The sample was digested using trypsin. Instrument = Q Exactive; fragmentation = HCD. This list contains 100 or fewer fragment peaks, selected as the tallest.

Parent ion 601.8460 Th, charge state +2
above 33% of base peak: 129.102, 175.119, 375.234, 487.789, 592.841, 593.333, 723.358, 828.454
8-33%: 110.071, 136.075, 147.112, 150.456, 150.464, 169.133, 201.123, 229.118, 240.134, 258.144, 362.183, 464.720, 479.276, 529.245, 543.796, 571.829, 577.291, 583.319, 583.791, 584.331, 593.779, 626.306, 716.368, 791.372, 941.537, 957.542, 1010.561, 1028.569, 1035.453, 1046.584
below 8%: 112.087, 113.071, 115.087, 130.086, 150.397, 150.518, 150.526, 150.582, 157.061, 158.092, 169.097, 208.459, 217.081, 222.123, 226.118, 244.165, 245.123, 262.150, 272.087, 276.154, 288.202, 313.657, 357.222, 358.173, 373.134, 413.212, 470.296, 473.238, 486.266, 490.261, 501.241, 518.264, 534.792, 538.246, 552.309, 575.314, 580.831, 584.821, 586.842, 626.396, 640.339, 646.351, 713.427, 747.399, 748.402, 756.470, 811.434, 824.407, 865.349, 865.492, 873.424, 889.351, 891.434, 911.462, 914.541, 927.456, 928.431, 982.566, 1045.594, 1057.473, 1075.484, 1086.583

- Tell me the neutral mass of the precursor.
  The calculation (m/z − 1.00728) × 2 returns 1201.677 Da.

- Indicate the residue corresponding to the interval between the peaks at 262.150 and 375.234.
  A gap of 113.084 fits leucine or isoleucine (L/I), residue mass 113.084.

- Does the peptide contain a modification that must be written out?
  No, nothing to report.

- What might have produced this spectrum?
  {"VEKLRSDLSR": "99%"}

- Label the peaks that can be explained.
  {"375.234": "y3", "828.454": "b7", "593.333": "parent-NH3++", "487.789": "y8++", "175.119": "y1", "592.841": "parent-H2O++", "479.276": "y8-NH3++", "1028.569": "b9", "577.291": "y5", "201.123": "a2", "957.542": "y8-NH3", "240.134": "int EK-H2O", "716.368": "y6-NH3", "1010.561": "b9-H2O", "543.796": "y9-NH3++", "229.118": "b2", "941.537": "b8", "258.144": "int EK", "626.396": "b5", "112.087": "Imm-R-NH3", "811.434": "b7-NH3", "158.092": "y1-NH3", "245.123": "y2-NH3", "262.150": "y2", "1086.583": "y9-NH3", "470.296": "b4", "552.309": "y9++", "473.238": "y4-NH3", "357.222": "b6++", "490.261": "y4", "713.427": "b6"}